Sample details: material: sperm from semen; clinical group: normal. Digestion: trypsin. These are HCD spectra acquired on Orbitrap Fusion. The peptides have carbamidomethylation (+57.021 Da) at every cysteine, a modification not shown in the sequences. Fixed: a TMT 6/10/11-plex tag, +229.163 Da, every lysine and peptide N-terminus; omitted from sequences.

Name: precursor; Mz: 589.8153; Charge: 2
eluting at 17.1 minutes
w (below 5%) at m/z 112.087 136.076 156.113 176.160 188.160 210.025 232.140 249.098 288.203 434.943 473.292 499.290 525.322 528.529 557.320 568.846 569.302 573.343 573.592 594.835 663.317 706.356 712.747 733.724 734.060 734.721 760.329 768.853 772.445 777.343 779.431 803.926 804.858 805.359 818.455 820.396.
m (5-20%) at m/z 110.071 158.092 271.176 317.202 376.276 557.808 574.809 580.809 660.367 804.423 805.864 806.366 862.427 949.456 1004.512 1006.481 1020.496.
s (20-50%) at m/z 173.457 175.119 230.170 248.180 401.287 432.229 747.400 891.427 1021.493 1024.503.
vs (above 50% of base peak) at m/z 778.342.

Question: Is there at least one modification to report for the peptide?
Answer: The answer is no.

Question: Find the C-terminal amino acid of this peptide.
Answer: Arginine, i.e. R.

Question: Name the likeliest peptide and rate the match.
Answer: SDSGSDLLR
Certainty: 99%

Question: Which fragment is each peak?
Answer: 112.09: Imm-R-NH3, 158.09: y1-NH3, 175.12: y1, 230.17: whole tag, 271.18: y2-NH3, 288.20: y2, 317.20: b1, 401.29: y3, 432.23: b2, 499.29: y4-NH3, 580.81: p-H2O^2, 660.37: y6, 663.32: b5, 747.40: y7, 760.33: b6-H2O, 778.34: b6, 862.43: y8, 891.43: b7, 1004.51: b8

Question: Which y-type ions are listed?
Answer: y1, y2, y3, y6, y7 and y8.

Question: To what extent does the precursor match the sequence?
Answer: m/z calculated: 589.8144. Resulting error: +1.6 ppm.

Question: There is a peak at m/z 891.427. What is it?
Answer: The signal at m/z 891.427 corresponds to b7, namely the first 7 residues (SDSGSDL), charge 1+.